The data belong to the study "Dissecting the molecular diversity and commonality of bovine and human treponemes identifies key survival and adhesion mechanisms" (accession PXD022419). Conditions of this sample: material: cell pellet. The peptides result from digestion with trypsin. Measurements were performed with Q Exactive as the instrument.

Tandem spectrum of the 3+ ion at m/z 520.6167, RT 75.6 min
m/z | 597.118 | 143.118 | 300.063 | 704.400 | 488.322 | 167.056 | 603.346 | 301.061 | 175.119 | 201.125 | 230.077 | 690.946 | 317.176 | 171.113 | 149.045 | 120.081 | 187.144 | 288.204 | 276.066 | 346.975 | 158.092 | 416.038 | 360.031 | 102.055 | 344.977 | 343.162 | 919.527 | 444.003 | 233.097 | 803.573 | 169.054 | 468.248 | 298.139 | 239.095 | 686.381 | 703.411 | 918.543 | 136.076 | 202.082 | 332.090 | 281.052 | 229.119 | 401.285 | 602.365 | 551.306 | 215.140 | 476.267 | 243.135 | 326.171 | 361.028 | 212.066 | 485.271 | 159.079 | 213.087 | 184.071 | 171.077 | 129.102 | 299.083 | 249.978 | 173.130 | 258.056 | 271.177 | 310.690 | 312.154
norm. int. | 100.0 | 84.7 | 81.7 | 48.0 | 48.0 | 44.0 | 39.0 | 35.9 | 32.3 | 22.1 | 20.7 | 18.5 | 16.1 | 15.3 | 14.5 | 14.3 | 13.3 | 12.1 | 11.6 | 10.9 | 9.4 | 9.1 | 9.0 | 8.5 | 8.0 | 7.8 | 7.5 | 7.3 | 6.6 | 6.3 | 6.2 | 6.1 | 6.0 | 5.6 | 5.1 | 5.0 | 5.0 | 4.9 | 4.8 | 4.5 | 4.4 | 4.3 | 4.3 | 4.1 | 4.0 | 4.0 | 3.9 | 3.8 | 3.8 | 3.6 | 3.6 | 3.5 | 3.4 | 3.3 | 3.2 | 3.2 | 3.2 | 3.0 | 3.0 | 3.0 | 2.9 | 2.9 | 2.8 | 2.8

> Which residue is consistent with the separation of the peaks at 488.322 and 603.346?
For a gap of 115.024, the match is asparagine (N) with deamidation, with residue mass 115.027.

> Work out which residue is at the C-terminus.
Arginine (R).

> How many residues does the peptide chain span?
Number of residues: 14.

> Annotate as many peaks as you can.
143.118 (a2), 704.400 (y6), 488.322 (y4), 603.346 (y5), 175.119 (y1), 171.113 (b2), 288.204 (y2), 158.092 (y1-NH3), 102.055 (immonium E), 343.162 (internal-IND), 686.381 (y6-H2O), 918.543 (y8), 401.285 (y3), 271.177 (y2-NH3)

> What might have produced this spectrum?
GINDLETLTN[+0.9840]SLLR
Est. probability: 0.98

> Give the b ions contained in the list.
b2.